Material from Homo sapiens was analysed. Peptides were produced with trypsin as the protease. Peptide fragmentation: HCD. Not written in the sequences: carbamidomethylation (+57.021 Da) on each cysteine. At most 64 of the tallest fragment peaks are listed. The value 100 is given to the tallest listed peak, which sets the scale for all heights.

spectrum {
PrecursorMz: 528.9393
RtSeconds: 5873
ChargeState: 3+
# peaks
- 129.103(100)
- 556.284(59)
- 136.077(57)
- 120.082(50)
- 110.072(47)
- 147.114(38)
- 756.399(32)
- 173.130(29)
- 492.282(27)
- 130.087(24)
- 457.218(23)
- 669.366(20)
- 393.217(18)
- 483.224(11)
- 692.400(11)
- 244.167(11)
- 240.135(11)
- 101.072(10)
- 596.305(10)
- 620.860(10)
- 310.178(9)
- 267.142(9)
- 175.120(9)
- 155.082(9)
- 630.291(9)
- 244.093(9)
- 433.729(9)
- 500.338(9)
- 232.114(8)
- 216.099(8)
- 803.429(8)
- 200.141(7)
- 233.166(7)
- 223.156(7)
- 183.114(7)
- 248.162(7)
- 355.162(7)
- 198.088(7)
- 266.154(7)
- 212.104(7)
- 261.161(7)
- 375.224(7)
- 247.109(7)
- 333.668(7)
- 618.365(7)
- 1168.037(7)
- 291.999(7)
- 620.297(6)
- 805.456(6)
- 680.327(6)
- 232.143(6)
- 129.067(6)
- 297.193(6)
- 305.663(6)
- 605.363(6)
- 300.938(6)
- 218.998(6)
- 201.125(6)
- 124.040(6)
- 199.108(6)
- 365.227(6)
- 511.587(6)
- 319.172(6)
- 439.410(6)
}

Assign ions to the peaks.
101.072 -> imm(Q), 129.103 -> y1-H2O, 130.087 -> y1-NH3, 136.077 -> imm(Y), 147.114 -> y1, 240.135 -> b2-H2O, 310.178 -> y2, 355.162 -> b3-H2O, 393.217 -> y3-CH4SO, 433.729 -> y7-H2O^2, 457.218 -> y3, 483.224 -> b4-H2O, 492.282 -> y4-CH4SO, 556.284 -> y4, 596.305 -> b5-H2O, 669.366 -> y5, 692.400 -> y6-CH4SO, 756.399 -> y6

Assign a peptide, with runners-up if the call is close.
EKDQLSQSIVM(ox)YK
Confidence in the match: confident

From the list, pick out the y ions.
y1, y2, y3, y4, y5 and y6.

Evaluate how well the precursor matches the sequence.
Taking 528.9361 as the calculated m/z, the error equals +6.0 ppm.

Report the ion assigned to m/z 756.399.
m/z 756.399 is due to y6, that is, the last 6 residues (SIVMYK), charge 1+.

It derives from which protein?
Structural maintenance of chromosomes flexible hinge domain-containing protein 1 (SMCHD1, A6NHR9), residues 1629 to 1641.